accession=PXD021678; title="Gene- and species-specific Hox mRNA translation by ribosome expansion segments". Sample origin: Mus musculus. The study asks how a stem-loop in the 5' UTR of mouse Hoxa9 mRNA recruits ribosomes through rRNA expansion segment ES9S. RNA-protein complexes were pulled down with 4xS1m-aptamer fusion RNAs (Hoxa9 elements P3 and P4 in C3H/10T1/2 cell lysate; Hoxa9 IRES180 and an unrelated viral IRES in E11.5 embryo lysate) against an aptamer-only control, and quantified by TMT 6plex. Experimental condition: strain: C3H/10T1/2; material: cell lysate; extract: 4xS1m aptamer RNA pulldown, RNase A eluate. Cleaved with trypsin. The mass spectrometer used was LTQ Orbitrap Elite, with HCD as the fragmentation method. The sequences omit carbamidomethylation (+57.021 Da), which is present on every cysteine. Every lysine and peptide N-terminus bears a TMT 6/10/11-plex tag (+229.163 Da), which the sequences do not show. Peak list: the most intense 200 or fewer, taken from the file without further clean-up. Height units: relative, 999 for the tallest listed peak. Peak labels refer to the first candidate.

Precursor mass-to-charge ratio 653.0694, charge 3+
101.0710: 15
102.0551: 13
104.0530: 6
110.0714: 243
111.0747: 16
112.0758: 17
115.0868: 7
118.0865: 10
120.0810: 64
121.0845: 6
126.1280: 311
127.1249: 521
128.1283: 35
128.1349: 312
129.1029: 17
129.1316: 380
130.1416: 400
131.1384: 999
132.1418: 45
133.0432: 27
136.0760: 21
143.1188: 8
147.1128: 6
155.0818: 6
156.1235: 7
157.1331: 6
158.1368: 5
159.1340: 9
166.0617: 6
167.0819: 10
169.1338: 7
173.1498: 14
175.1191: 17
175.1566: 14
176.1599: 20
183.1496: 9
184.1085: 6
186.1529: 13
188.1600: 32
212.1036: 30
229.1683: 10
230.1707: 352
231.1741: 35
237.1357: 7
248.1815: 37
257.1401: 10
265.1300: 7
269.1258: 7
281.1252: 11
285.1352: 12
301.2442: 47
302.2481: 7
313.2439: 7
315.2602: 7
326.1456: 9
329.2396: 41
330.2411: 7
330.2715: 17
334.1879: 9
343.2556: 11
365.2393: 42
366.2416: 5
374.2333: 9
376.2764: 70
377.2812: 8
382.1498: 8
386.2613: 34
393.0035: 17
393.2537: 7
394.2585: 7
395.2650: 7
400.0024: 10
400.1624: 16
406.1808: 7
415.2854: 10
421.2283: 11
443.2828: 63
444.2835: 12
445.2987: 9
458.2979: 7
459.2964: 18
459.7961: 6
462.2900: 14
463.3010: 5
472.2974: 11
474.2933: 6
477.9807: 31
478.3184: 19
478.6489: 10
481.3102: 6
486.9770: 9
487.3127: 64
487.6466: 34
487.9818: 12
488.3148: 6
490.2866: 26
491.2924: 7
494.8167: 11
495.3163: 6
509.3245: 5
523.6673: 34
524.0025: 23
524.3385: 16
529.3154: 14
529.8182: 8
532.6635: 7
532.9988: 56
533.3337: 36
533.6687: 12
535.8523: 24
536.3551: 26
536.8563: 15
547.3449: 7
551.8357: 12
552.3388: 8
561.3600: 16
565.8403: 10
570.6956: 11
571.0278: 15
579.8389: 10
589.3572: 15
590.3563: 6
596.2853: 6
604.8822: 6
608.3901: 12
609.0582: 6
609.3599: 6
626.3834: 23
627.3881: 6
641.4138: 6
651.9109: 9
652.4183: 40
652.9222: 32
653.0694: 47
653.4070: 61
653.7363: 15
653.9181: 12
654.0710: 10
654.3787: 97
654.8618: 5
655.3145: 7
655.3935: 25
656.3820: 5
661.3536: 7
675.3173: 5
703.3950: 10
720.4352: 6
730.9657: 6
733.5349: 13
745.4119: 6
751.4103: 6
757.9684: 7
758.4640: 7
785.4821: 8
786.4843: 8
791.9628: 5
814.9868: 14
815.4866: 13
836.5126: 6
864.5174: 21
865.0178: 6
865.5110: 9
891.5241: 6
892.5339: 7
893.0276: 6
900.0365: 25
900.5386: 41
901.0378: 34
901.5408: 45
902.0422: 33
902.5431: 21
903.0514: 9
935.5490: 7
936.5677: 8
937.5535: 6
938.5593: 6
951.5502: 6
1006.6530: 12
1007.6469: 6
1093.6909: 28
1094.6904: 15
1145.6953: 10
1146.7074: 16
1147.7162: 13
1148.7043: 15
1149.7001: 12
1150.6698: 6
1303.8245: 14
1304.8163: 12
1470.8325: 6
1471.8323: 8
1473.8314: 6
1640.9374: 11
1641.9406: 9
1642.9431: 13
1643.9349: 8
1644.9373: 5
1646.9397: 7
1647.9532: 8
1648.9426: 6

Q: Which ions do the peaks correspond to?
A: 376.28 y1 +K; 733.53 y2 +K; 1006.65 y4 +CL; 1093.69 y5 +S; 547.34 y5^2+; 1303.82 y7 +PL; 757.97 y9^2+ +PN; 814.99 y11^2+ +GG; 329.24 b1 +V; 386.26 b2 +G; 443.28 b3 +G; 864.52 b7; 951.55 b8 +S; 301.24 a1; 415.29 a3; 653.07 prec^3+; 133.04 C(cam) immonium; 230.17 intact tag; 126.13 tag reporter; 127.12 tag reporter; 128.13 tag reporter; 128.13 tag reporter; 129.13 tag reporter; 130.14 tag reporter; 131.14 tag reporter; 132.14 tag reporter isotope; 231.17 intact tag isotope; 302.25 a1 isotope; 330.24 b1 isotope; 377.28 y1 isotope; 444.28 b3 isotope; 653.41 prec^3+ isotope; 653.74 prec^3+ 2nd isotope; 654.07 prec^3+ 3rd isotope; 758.46 y9^2+ isotope; 815.49 y11^2+ isotope; 1094.69 y5 isotope

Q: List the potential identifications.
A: VGGPNPLSCLKK (secure, 99%)

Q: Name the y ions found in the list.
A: y1, y2, y4, y5, y7, y9 and y11.

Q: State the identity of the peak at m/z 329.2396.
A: The ion b1 gives the peak at m/z 329.2396; it corresponds to the first residue (V), charge 1+.

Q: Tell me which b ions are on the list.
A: b1, b2, b3, b7 and b8.